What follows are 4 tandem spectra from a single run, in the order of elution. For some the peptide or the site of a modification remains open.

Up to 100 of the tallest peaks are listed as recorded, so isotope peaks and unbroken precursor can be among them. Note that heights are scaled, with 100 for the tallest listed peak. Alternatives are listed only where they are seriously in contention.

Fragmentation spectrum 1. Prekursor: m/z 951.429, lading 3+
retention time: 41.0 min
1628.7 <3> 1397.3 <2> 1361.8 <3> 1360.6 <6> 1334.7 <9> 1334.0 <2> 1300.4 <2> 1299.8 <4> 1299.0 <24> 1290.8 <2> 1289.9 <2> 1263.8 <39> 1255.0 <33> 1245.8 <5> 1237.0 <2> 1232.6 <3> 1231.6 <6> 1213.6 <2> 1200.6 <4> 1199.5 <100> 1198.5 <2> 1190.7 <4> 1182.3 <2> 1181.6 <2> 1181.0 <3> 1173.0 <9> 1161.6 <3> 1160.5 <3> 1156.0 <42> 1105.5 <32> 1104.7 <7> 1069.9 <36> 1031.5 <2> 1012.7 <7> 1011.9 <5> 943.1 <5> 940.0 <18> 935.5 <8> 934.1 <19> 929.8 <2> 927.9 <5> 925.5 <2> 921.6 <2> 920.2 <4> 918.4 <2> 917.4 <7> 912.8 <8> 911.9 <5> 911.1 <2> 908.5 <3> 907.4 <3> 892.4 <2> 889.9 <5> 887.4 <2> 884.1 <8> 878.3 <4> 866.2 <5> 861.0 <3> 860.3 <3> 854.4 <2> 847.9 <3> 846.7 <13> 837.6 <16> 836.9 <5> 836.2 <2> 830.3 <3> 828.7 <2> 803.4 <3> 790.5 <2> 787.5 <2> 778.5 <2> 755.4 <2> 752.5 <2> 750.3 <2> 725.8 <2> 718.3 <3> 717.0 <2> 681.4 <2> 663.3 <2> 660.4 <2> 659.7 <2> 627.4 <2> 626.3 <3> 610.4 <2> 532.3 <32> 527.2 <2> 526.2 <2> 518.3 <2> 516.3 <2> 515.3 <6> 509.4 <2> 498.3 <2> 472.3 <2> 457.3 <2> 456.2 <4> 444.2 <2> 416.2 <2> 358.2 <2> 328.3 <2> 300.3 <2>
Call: ANAAQSTADQAMSTANSAN(deam)QKAEEANEK
Estimated confidence: outside chance
Other contenders: ANAAQSTADQAMSTANSANQ(deam)KAEEANEK - outside chance; ANAAQSTADQAMSTANSANQKAEEAN(deam)EK - outside chance; ANAAQSTADQAMSTAN(deam)SANQKAEEANEK - outside chance
Same sequence; the site is what is uncertain.
Marked peaks, assuming the first: b5 = 456.2 | y15(2+) = 803.4 | b9 = 830.3 | b18-H2O(2+) = 837.6 | b18(2+) or y16(2+) = 846.7 | y17(2+) = 912.8 | y19(2+) = 1011.9 | y20(2+) = 1069.9 | b12 = 1160.5 | y10 = 1161.6 | y23(2+) = 1199.5 | y25(2+) = 1299.0

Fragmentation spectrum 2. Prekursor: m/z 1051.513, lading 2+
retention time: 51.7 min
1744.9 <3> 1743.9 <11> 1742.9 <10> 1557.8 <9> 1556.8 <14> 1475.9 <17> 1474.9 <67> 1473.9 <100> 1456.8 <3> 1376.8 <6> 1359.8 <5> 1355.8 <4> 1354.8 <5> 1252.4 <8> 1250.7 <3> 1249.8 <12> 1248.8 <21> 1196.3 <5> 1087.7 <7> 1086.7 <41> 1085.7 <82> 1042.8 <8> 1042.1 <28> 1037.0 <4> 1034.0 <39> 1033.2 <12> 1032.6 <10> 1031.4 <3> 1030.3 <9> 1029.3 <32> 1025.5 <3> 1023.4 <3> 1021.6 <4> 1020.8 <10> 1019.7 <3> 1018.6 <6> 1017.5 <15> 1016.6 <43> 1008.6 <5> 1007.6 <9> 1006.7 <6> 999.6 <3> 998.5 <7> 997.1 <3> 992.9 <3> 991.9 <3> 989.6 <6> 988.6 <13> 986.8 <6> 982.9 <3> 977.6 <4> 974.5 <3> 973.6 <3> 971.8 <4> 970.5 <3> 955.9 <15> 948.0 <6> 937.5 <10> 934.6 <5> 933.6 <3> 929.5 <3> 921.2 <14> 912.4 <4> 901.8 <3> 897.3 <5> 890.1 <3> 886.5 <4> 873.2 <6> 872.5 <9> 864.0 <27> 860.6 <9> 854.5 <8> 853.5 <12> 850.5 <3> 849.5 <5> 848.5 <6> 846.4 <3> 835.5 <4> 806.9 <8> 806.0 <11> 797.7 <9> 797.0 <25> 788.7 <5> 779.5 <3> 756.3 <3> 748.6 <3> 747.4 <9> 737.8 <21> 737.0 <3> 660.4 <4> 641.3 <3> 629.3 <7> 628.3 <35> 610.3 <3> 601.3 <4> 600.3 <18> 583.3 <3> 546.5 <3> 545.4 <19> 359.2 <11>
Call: FLDDHPQYPQLSDADIAR via the M+1 peak
Estimated confidence: secure
Intensity explained: 63%
Backbone bonds with an ion: 12 of 17
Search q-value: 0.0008
Marked peaks: y3 or b3-NH3 = 359.2 | y5 = 545.4 | y5 M+1 = 546.5 | a5 = 600.3 | b5-H2O = 610.3 | b5 = 628.3 | b5 M+1 = 629.3 | y6 = 660.4 | y13(2+) = 737.8 | y7 = 747.4 | y14-H2O(2+) = 797.0 | y14(2+) = 806.0 | b7-H2O = 835.5 | b7 = 853.5 | b7 M+1 = 854.5 | y8 = 860.6 | y16(2+) = 921.2 | y17(2+) = 977.6 | y9 or a8 = 988.6 | b8-H2O = 998.5 | b8 = 1016.6 | b8 M+1 = 1017.5 | precursor-H2O(2+) = 1042.1 | y10 = 1085.7 | y10 M+1 = 1086.7 | y11 = 1248.8 | y11 M+1 = 1249.8 | b11 = 1354.8 | b11 M+1 = 1355.8 | y12-NH3 = 1359.8 | y12 = 1376.8 | y13-NH3 = 1456.8 | y13 = 1473.9 | y13 M+1 = 1474.9 | b13 = 1556.8 | b13 M+1 = 1557.8 | b15 = 1742.9 | b15 M+1 = 1743.9

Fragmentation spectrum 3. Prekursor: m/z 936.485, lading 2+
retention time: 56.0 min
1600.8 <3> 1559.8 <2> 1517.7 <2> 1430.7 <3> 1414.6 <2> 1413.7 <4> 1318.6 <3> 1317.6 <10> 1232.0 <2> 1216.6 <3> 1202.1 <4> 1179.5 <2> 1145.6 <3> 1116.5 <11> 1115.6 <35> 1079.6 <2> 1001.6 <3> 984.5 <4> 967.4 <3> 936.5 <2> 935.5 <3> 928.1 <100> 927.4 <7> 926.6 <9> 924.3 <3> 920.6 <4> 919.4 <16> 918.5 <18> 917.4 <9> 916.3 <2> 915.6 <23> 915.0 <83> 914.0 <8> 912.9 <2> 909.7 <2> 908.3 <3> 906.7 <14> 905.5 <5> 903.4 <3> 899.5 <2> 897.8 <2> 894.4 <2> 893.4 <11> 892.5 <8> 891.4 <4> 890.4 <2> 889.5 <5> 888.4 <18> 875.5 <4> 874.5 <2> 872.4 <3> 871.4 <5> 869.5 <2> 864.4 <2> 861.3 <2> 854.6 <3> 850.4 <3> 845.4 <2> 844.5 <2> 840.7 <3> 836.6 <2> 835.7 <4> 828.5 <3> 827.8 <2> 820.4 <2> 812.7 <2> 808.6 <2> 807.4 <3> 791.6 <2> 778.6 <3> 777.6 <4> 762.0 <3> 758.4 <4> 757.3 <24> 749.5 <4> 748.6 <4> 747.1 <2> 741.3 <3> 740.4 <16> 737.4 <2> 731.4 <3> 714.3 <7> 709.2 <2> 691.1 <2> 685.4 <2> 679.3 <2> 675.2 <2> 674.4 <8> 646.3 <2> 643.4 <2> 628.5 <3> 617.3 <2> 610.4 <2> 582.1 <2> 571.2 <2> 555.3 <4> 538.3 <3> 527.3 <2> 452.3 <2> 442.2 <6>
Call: (carb)-LRLESDNIPYGEVAPR
Estimated confidence: probable
Intensity explained: 26%
Backbone bonds with an ion: 9 of 15
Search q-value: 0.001
Marked peaks: y4 = 442.2 | a4 = 527.3 | b4-NH3 = 538.3 | b4 = 555.3 | y5 = 571.2 | y6-H2O = 610.4 | y6 = 628.5 | b6-NH3 = 740.4 | b6-NH3 M+1 = 741.3 | b6 = 757.3 | b6 M+1 = 758.4 | y8 = 888.4 | y8 M+1 = 889.5 | b8-NH3 = 967.4 | y9 = 1001.6 | y10 = 1115.6 | y10 M+1 = 1116.5 | a10 = 1216.6 | y12 = 1317.6 | y12 M+1 = 1318.6 | b12-NH3 = 1413.7 | b12-NH3 M+1 = 1414.6 | b12 = 1430.7 | y14 = 1559.8 | b14 = 1600.8

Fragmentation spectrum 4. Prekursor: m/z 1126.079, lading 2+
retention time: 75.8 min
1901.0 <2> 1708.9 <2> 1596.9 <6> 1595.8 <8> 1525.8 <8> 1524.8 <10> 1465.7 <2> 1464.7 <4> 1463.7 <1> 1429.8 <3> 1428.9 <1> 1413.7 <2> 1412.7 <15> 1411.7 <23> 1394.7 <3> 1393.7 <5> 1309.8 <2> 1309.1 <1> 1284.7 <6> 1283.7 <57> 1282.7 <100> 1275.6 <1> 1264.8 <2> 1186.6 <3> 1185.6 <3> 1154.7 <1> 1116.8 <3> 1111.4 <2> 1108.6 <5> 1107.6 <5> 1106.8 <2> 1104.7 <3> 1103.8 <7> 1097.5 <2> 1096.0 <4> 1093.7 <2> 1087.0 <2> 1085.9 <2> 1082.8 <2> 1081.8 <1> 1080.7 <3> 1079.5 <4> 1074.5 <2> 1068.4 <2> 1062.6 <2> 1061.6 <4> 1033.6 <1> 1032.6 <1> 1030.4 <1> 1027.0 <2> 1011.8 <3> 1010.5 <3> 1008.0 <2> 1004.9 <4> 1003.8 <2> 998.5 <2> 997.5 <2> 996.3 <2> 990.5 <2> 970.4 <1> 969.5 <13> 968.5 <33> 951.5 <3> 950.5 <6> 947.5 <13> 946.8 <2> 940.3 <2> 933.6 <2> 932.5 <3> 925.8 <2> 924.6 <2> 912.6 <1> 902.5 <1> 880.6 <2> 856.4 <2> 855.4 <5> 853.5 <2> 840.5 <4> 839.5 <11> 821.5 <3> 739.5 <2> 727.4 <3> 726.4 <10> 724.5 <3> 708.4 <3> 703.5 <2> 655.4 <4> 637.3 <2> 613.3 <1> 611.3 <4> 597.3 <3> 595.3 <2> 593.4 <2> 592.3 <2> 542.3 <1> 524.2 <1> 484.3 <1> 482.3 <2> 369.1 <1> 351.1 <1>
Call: IEDPSLALEPGPEYFLQFGK via the M+1 peak
Estimated confidence: secure
Intensity explained: 68%
Backbone bonds with an ion: 9 of 19
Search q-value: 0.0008
Marked peaks: y5 = 592.3 | b6-H2O = 637.3 | b6 = 655.4 | b7-H2O = 708.4 | b7 = 726.4 | b7 M+1 = 727.4 | y6 = 739.5 | b8-H2O = 821.5 | b8 = 839.5 | b8 M+1 = 840.5 | y7 = 902.5 | y17(2+) = 947.5 | b9-H2O = 950.5 | b9 = 968.5 | b9 M+1 = 969.5 | precursor-H2O(2+) = 1116.8 | y10 = 1185.6 | y10 M+1 = 1186.6 | y11 = 1282.7 | y11 M+1 = 1283.7 | y12-H2O = 1393.7 | y12 = 1411.7 | y12 M+1 = 1412.7 | y13 = 1524.8 | y13 M+1 = 1525.8 | y14 = 1595.8 | y14 M+1 = 1596.9

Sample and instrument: The analysed material came from Acidithiobacillus caldus. Conditions of this sample: strain: DSM 8584; genome: GCF_000175575.2; setting: axenic continuous culture, 38 °C; medium: Mackintosh basal salt medium with 5 mM potassium tetrathionate, pH 2.0. Proteins were cut into peptides with trypsin. Instrument: LTQ Orbitrap Elite (fragmentation by CID). Expect fragment mass errors of up to 0.5 m/z.